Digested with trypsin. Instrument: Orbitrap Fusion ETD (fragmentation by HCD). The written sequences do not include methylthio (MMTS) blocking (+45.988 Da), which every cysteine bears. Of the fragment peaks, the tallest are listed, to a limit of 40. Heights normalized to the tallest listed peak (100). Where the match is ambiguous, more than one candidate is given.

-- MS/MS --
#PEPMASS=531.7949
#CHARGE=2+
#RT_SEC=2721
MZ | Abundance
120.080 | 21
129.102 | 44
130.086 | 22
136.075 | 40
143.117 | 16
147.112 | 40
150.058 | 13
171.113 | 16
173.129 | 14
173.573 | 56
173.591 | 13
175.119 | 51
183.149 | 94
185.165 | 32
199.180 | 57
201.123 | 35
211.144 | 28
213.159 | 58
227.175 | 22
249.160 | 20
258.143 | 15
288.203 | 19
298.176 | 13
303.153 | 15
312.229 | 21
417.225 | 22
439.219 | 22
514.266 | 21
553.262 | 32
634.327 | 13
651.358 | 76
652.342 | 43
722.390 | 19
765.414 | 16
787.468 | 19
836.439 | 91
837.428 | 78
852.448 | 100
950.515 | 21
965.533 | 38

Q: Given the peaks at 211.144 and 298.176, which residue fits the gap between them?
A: Subtraction gives 87.032, which matches the residue mass of serine (S) (87.032).

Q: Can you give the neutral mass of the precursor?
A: 1061.575 Da, obtained as 2 × (m/z − 1.00728).

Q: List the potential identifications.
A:
1. PLSLVNYEK [99%]

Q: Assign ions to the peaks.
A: y1-18 at 129.102; y1-17 at 130.086; immonium Y at 136.075; y1 at 147.112; a2 at 183.149; b2 at 211.144; y2-18 at 258.143; b3 at 298.176; y3 at 439.219; y4 at 553.262; y6 at 765.414; y7 at 852.448; y8 at 965.533